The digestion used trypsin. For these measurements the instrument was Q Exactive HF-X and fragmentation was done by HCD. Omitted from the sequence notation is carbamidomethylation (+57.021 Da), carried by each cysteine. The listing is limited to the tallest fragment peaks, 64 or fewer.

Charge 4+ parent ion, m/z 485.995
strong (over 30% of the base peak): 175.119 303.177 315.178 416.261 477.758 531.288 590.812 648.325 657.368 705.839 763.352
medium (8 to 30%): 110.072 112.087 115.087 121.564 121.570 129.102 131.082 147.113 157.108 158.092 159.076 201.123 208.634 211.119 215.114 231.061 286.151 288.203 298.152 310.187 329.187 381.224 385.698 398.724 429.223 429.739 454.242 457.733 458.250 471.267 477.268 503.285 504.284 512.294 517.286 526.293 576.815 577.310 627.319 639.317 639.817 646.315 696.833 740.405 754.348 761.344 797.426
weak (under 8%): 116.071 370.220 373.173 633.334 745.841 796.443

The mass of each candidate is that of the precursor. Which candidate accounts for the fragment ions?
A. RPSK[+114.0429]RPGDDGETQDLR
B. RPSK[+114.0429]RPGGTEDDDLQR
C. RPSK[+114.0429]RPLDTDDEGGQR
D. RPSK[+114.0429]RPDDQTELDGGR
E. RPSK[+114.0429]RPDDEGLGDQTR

(B)
Matched b and y ions: 5 for A, 13 for B, 3 for C, 4 for D and 2 for E.

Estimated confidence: 0.99
Fragment ions:
  175.119 y1
  303.177 y2
  416.261 y3
  208.634 y3^2
  531.288 y4
  646.315 y5
  761.344 y6
  370.220 b5^2
  526.293 b9^2
  590.812 b10^2
  648.325 b11^2
  705.839 b12^2
  763.352 b13^2
  157.108 y1-H2O
  158.092 y1-NH3
  286.151 y2-NH3
  517.286 b9-H2O^2
  639.317 b11-H2O^2
  639.817 b11-NH3^2
  696.833 b12-H2O^2
  754.348 b13-H2O^2
  231.061 DD internal
  112.087 immonium R-NH3
Likely co-fragmented peptide: SARPSAGLGR [z=2] - b2 159.076, b3 315.178, b7 627.319, y7 657.368, b8 740.405, b9 797.426